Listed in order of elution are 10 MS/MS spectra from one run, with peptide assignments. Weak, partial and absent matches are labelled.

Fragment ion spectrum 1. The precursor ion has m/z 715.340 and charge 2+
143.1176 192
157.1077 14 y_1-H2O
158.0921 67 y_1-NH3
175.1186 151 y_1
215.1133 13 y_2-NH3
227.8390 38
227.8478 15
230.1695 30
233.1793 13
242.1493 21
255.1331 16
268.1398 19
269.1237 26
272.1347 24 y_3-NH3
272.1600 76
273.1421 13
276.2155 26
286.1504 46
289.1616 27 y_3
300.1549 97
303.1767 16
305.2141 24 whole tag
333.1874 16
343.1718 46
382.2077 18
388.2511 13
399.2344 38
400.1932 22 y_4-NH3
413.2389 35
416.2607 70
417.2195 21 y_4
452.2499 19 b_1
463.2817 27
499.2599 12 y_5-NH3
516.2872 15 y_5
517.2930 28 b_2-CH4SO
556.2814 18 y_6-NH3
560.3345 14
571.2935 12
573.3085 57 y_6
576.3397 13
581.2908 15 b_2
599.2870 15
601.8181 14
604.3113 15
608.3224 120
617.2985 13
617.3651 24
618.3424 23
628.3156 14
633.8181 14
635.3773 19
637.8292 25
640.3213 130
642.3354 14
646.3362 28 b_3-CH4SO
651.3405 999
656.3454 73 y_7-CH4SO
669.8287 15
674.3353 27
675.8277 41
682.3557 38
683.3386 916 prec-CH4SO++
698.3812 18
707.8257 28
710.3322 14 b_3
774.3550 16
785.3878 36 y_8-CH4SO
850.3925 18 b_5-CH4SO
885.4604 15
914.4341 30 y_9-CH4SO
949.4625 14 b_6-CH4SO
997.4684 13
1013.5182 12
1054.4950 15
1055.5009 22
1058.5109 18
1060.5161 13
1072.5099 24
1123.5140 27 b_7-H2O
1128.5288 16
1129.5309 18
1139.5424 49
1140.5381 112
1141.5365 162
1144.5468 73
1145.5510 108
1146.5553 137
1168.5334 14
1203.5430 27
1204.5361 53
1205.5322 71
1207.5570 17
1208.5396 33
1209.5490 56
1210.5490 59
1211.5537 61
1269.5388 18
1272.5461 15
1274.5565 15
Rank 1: [TMTpro]-M[Oxidation]EEM[Oxidation]GVQGGR
P(correct): 0.90

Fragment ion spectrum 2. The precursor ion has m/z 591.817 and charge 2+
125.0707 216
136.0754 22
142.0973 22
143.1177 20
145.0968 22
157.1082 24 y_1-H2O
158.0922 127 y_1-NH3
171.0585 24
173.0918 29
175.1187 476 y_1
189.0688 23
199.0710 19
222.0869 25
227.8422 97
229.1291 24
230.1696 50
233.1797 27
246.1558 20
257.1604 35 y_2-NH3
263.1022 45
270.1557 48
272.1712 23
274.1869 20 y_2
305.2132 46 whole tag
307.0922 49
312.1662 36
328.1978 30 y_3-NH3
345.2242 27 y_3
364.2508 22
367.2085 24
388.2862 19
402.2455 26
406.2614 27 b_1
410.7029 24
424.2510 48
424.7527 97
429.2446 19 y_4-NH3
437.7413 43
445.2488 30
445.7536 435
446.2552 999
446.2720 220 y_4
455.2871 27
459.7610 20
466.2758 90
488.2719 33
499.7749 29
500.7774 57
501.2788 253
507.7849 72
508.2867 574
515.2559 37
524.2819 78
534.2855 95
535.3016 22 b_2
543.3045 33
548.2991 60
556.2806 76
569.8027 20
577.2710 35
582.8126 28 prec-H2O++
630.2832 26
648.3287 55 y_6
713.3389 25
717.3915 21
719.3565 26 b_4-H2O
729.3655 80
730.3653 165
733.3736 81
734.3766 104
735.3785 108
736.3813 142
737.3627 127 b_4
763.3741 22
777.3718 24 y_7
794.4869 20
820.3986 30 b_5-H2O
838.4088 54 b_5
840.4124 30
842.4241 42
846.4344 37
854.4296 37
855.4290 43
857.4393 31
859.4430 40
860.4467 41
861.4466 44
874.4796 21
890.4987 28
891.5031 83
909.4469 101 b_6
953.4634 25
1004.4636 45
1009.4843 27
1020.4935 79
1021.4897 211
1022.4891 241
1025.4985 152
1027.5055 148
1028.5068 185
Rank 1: [TMTpro]-TESDTAVR
P(correct): 0.99

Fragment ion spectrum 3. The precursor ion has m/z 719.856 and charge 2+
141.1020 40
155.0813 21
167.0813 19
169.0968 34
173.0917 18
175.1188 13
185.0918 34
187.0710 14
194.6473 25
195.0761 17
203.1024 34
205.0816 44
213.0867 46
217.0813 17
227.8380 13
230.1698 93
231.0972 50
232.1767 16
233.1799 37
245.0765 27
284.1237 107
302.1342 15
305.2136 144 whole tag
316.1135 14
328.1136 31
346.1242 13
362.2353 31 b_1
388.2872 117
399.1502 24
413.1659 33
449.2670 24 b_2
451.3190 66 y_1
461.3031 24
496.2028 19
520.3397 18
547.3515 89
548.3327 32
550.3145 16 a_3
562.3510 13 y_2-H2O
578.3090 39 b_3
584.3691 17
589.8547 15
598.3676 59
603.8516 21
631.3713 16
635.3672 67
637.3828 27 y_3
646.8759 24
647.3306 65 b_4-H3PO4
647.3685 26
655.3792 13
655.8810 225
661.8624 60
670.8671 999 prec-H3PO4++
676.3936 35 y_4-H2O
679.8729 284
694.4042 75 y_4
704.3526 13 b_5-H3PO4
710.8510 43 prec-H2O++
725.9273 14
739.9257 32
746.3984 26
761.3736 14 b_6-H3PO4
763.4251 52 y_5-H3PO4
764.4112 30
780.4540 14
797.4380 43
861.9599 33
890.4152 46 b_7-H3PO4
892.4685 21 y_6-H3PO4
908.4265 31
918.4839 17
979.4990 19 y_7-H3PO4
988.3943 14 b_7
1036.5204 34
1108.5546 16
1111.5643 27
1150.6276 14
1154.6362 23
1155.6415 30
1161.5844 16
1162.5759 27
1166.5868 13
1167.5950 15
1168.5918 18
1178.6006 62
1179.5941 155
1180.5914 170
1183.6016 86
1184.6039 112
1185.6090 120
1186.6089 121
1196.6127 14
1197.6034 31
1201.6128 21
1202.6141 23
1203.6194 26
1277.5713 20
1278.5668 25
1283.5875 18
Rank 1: [TMTpro]-GSES[Phospho]GGEK[TMTpro]
P(correct): 0.99

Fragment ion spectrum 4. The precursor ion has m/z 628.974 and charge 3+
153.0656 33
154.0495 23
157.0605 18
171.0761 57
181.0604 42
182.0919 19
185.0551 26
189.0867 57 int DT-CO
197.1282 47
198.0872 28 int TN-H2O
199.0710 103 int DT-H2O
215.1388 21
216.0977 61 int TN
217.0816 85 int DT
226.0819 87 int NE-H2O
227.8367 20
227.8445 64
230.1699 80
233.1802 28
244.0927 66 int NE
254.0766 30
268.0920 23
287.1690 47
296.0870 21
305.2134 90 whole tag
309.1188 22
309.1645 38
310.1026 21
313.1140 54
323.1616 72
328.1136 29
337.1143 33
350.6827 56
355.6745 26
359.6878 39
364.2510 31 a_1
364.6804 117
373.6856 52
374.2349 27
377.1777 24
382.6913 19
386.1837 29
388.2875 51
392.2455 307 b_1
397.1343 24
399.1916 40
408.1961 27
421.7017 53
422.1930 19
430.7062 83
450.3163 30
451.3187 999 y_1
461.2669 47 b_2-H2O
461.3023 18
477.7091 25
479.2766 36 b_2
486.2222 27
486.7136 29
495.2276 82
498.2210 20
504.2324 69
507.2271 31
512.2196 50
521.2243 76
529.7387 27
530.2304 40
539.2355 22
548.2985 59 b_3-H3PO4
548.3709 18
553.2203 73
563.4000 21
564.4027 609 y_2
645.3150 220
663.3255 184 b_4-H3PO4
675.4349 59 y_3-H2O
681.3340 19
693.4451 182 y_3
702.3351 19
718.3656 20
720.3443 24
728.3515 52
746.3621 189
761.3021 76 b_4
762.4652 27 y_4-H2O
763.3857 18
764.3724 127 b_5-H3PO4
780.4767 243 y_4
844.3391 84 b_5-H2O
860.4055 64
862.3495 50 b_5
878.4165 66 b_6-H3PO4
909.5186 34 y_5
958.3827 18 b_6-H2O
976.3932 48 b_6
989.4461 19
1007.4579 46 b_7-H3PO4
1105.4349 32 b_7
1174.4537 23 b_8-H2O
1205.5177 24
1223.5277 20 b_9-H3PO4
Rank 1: [TMTpro]-SSS[Phospho]DTNESEIK[TMTpro]
P(correct): 0.90
Not ruled out: [TMTpro]-SS[Phospho]SDTNESEIK[TMTpro] (0.10)

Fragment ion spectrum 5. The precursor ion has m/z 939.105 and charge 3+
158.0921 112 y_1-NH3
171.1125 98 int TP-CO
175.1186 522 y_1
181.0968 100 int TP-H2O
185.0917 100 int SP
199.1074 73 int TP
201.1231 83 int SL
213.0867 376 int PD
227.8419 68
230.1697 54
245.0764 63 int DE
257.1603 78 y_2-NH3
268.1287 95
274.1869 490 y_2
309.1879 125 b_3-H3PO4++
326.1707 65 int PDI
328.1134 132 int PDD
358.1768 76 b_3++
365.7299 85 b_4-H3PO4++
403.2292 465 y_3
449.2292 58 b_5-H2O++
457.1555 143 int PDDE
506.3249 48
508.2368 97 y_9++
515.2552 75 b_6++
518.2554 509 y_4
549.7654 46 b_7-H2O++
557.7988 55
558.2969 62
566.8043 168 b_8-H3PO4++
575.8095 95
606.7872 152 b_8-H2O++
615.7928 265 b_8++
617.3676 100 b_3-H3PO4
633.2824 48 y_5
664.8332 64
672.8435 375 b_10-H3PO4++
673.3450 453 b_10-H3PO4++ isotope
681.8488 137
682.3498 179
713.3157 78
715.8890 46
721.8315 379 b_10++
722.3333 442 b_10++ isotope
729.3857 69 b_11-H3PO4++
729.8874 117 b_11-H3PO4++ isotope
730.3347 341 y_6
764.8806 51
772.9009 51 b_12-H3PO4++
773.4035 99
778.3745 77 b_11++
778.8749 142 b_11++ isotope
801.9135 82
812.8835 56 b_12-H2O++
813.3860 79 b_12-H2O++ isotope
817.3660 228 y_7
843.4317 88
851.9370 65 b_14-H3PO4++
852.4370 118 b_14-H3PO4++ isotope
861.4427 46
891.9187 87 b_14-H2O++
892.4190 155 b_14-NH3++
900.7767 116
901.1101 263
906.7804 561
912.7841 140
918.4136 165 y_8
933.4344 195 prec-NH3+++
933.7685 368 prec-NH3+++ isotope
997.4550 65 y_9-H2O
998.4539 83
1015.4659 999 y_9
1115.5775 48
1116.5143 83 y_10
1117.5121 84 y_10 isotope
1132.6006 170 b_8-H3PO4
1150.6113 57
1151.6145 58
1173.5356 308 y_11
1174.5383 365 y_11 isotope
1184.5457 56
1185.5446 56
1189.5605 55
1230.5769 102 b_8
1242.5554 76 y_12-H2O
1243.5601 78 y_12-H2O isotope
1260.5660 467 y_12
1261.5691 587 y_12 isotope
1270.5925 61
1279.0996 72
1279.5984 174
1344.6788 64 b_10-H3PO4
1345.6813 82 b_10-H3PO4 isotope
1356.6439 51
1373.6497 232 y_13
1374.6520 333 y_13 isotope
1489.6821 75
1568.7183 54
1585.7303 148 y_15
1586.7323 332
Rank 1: [TMTpro]-S[Phospho]RSLSNSNPDISGTPTSPDDEVR
P(correct): 0.55
Not ruled out: [TMTpro]-SRS[Phospho]LSNSNPDISGTPTSPDDEVR (0.40)

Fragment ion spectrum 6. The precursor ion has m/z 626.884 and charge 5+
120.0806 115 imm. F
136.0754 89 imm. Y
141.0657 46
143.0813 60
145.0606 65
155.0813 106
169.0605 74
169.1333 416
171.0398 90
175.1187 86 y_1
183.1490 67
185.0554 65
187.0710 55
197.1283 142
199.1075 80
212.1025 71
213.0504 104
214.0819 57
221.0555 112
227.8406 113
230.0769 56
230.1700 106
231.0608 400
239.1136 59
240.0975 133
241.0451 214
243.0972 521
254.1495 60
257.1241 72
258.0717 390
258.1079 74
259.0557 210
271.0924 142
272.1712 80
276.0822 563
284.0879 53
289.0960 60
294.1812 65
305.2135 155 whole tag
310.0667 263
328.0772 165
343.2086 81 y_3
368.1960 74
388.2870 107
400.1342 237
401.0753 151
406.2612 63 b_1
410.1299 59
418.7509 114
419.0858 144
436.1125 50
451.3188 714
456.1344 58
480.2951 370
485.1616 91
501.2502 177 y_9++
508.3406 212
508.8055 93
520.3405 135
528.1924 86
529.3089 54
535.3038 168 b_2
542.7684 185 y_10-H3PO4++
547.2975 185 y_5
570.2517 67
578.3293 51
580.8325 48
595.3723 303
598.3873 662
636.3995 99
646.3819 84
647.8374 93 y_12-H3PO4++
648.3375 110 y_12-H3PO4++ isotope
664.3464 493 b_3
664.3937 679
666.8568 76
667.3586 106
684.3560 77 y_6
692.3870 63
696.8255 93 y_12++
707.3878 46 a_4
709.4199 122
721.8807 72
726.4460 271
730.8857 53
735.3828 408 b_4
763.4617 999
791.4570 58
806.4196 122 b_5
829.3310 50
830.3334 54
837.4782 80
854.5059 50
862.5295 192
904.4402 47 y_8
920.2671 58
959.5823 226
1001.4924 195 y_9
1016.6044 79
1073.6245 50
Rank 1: [TMTpro]-TEEAAADGGGGM[Oxidation]QNEPLT[Phospho]PGYHGFPAR
P(correct): 0.99

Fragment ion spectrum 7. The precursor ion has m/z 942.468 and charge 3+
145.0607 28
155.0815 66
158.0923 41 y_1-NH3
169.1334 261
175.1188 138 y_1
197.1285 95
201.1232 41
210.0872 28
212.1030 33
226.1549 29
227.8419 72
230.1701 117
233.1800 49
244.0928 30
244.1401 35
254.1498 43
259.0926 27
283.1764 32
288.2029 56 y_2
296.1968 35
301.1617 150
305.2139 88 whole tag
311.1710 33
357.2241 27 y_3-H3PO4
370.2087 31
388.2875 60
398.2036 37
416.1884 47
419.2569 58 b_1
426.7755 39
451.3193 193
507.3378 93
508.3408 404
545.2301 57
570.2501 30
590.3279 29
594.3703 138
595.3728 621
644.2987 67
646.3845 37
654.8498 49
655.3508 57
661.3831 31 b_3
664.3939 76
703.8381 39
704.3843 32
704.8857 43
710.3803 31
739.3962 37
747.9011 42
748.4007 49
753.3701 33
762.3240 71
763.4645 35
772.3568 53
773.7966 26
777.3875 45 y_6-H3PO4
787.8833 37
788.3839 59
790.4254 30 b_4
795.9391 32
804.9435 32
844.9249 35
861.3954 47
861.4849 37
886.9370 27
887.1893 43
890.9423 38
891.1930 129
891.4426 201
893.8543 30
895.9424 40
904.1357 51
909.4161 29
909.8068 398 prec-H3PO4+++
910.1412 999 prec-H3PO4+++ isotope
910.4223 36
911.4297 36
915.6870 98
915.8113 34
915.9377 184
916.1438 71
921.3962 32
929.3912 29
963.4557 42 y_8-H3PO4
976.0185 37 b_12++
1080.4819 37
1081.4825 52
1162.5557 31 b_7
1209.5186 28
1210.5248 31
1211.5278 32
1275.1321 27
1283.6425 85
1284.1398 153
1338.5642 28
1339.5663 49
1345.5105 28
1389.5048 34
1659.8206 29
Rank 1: [TMTpro]-NLEEEENLGK[TMTpro]GEYQES[Phospho]LR
P(correct): 0.90

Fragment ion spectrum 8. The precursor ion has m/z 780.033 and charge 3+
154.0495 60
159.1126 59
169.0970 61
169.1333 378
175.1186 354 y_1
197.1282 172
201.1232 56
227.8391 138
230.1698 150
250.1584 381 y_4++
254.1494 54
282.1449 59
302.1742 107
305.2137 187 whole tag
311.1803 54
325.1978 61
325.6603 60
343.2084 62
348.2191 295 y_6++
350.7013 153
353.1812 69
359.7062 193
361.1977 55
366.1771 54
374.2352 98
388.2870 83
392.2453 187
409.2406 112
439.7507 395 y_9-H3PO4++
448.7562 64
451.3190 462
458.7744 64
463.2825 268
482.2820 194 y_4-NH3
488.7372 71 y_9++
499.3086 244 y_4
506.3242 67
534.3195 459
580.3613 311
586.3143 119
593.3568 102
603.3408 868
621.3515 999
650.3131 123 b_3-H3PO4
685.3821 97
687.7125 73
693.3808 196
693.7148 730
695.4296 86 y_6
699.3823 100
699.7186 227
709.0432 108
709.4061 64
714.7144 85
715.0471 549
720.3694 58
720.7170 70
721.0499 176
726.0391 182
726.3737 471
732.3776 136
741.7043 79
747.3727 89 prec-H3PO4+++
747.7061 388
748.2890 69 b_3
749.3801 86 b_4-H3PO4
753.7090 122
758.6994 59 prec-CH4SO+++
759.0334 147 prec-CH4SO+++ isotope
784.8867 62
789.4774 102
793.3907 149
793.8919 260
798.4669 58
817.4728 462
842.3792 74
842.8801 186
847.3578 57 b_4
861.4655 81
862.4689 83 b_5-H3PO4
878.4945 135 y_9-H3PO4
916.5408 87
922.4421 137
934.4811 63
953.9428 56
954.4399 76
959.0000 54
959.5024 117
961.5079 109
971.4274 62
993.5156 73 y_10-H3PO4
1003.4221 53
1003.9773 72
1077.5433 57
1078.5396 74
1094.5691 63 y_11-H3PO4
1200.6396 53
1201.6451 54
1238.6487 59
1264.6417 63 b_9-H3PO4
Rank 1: [TMTpro]-S[Phospho]M[Oxidation]EVLSVTDGGS[Phospho]PVPARR
P(correct): 0.99

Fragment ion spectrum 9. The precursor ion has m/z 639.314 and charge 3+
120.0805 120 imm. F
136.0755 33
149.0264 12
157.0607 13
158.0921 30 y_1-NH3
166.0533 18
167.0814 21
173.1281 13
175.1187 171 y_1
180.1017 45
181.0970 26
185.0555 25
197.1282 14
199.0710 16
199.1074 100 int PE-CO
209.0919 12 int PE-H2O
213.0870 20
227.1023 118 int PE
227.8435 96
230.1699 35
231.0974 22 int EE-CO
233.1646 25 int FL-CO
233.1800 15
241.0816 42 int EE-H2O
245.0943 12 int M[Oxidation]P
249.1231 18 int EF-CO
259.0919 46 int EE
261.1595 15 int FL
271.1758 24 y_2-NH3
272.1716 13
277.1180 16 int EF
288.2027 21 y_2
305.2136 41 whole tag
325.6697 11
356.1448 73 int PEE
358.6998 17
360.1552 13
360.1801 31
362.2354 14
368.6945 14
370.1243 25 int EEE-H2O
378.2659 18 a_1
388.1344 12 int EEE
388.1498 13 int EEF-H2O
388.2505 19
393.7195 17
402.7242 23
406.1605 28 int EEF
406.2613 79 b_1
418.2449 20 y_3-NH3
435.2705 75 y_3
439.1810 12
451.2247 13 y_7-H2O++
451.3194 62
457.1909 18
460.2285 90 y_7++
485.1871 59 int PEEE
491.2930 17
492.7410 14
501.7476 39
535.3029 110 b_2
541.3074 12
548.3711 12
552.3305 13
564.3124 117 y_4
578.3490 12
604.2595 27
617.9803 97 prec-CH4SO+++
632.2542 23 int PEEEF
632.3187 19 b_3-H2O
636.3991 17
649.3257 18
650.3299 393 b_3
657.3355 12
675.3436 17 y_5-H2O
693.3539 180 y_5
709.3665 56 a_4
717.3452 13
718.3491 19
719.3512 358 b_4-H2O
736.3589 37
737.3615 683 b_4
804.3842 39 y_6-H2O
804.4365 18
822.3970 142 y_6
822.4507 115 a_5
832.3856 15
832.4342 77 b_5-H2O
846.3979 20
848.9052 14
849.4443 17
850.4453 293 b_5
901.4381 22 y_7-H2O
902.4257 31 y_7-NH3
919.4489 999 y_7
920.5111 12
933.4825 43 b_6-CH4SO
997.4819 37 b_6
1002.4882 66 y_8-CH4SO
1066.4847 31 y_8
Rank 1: [TMTpro]-TEDSLM[Oxidation]PEEEFLR
P(correct): 0.99

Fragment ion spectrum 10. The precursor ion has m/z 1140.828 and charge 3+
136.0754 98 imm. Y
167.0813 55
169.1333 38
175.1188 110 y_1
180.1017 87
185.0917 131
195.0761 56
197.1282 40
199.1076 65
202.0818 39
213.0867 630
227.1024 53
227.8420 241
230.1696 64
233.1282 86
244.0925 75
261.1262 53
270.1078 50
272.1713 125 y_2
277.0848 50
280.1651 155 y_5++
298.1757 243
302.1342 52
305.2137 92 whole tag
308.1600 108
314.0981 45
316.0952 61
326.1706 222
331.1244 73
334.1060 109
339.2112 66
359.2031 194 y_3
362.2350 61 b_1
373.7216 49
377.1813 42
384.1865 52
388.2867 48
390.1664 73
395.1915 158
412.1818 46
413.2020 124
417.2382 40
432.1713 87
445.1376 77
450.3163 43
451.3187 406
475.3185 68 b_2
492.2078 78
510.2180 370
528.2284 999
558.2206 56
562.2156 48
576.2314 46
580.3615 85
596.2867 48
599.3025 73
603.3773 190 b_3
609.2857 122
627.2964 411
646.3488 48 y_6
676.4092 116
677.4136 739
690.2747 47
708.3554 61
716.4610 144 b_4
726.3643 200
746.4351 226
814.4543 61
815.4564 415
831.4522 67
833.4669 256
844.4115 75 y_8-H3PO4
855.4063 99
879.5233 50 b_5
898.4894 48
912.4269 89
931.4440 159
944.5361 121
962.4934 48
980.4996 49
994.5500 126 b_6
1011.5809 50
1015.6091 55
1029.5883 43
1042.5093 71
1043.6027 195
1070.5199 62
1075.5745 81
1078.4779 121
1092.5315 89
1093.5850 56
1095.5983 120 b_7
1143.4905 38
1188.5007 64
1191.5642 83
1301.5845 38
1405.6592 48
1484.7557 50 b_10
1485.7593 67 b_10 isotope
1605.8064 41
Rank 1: [TMTpro]-GIQLYDTPYEPEGQSVDS[Phospho]DS[Phospho]ESTVSPR
P(correct): 0.70
Not ruled out: [TMTpro]-GIQLYDTPYEPEGQS[Phospho]VDSDS[Phospho]ESTVSPR (0.10); [TMTpro]-GIQLYDTPYEPEGQS[Phospho]VDS[Phospho]DSESTVSPR (0.05); something else (0.15)

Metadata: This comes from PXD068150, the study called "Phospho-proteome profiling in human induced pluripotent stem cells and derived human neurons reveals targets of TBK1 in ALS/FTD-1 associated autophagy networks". Material from Homo sapiens was analysed. Sample details: method: TMTpro 18-plex, Orbitrap HCD MS2. The digest was prepared with trypsin. The peptide ions were fragmented by HCD.